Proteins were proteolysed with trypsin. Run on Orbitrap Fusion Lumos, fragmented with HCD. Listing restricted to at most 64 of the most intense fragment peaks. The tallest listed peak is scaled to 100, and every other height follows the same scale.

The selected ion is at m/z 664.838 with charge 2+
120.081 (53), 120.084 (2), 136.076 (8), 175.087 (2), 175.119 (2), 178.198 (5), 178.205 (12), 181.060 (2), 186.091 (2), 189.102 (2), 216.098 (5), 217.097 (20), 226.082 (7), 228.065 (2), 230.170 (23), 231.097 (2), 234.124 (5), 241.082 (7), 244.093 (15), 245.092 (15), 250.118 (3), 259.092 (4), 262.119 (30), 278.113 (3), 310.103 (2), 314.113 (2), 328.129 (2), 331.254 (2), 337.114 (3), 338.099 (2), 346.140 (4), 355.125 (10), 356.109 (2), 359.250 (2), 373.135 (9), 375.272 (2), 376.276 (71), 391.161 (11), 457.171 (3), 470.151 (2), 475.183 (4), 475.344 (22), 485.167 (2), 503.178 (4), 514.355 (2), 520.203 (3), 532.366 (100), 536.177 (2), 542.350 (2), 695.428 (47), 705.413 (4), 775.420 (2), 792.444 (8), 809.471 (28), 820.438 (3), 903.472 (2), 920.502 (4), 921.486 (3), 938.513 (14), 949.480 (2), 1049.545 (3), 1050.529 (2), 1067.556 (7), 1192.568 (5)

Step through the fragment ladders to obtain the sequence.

The precursor appears at m/z 664.838 with charge 2+; its neutral mass is 1327.661 Da.

y-ion ladder, read starting at the C-terminus, from H2O plus a proton (19.018):
y1 376.276: +357.258 = K(+229.16)
y2 475.344: +99.068 = V
y3 532.366: +57.022 = G
y4 695.428: +163.062 = Y
y5 809.471: +114.043 = N
y6 938.513: +129.042 = E
y7 1067.556: +129.043 = E
Last y -> MH+ (whole peptide): 261.11 = tentatively F + N, order unknown

The b series is read from the N-terminus and starts from a proton (1.007):
b2 262.119: +261.112 = tentatively F + N, order unknown
b3 391.161: +129.042 = E
b4 520.203: +129.042 = E

Putting the steps together: {261.112}EENYGVK[+229.1629]. This is not a full sequence.

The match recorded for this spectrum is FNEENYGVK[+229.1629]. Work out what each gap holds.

261.112 Da is FN, whose residues add up to 261.111.
The whole peptide comes to 1327.661 Da, against 1327.661 measured.

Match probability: 0.99
Ions assigned: Imm-F 120.081, Imm-Y 136.076, NE-CO internal 216.098, NE-H2O internal 226.082, tag ion 230.170, EE-CO internal 231.097, a2 234.124, EE-H2O internal 241.082, NE internal 244.093, b2-NH3 245.092, NY-CO internal 250.118, EE internal 259.092, b2 262.119, NY internal 278.113, NEE-H2O internal 355.125, y1-NH3 359.250, NEE internal 373.135, y1 376.276, b3 391.161, y2 475.344, b4-NH3 503.178, y3-H2O 514.355, b4 520.203, y3 532.366, y4 695.428, y5-NH3 792.444, y5 809.471, y6-H2O 920.502, y6-NH3 921.486, y6 938.513, y7-H2O 1049.545, y7-NH3 1050.529, y7 1067.556